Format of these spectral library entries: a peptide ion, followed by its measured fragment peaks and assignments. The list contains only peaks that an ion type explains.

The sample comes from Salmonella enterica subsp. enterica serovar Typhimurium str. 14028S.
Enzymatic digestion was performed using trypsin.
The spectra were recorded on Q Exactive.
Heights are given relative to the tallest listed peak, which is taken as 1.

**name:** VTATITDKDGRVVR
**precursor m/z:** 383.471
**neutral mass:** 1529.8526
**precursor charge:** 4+
MZ	rel_int	Ion
145.097	0.16	int. TA-CO
173.092	0.12	int. TA
173.129	0.06	a2
175.118	0.07	y1
187.144	0.07	int. TI-CO
201.123	0.04	b2
215.140	0.05	int. TI
386.888	0.05	y10 3+
406.743	0.05	y7-NH3 2+
472.767	0.14	y8 2+
514.777	0.05	y9-NH3 2+
586.378	0.47	y5
829.500	0.25	y7
1045.578	1.00	y9
1158.660	0.60	y10
1259.706	0.82	y11
How sure: 0.99

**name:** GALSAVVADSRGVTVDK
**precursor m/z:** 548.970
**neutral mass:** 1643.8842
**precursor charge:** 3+
MZ	rel_int	Ion
129.066	0.05	b2
129.102	0.07	y1-H2O
131.081	0.02	int. SA-CO
143.118	0.02	int. AV-CO
147.113	0.09	y1
159.077	0.03	int. SA
171.113	0.02	int. AV
173.129	0.04	int. LS-CO
201.123	0.04	int. LS
242.150	0.06	b3
258.145	0.11	int. SAV
262.140	0.11	y2
272.161	0.02	y5-H2O 2+
311.171	0.03	b4-H2O
329.181	0.04	b4
361.208	0.03	y3
382.210	0.02	b5-H2O
462.258	0.03	y4
488.760	0.02	y9 2+
499.285	0.02	b6
693.374	0.04	y14-H2O 2+
784.429	0.02	b9
861.481	0.32	y8
976.510	0.04	y9
1047.547	0.36	y10
1146.607	0.66	y11
1245.679	0.48	y12
1316.719	0.46	y13
1403.750	1.00	y14
1516.835	0.11	y15
How sure: 0.99